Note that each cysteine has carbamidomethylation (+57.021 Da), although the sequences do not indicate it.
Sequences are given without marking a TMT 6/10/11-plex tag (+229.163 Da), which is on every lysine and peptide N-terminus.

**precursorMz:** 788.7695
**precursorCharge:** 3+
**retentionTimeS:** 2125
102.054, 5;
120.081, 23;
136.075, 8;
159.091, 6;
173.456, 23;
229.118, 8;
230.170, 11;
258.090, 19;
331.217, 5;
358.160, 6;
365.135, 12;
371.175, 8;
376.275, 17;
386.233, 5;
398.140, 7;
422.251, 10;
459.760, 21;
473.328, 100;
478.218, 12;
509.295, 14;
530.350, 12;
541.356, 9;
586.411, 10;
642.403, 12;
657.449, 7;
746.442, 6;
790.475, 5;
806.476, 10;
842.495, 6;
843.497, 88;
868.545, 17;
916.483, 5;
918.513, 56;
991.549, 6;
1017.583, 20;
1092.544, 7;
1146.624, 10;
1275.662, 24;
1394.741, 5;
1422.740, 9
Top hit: TPITFEVEEFVPCIPK
Probability correct: 99%
Other contenders: none
Modifications: only the fixed ones
Error: +0.6 ppm
Matched intensity: 72%
Order not fixed by the main ion series: P2-I3, F5-E6
Assignments: 376.275 y1+, 473.328 y2+, 586.411 y3+, 746.442 y4+, 843.497 y5+, 422.251 y5++, 331.217 b1+, 541.356 b3+, 642.403 b4+, 918.513 b6+, 1017.583 b7+, 1146.624 b8+, 1275.662 b9+, 1422.740 b10+, 1394.741 a10+, 229.118 internal EV, 258.090 internal PC, 358.160 internal EVE, 371.175 internal PCI, 102.054 immonium E, 120.081 immonium F, 230.170 cleaved tag

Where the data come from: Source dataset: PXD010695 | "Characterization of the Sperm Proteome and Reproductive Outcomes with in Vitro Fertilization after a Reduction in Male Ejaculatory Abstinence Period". The sample was sourced from Homo sapiens. Sample conditions: material: sperm from semen; clinical group: normal. Protein digestion was performed with trypsin. Acquired on Orbitrap Fusion with HCD.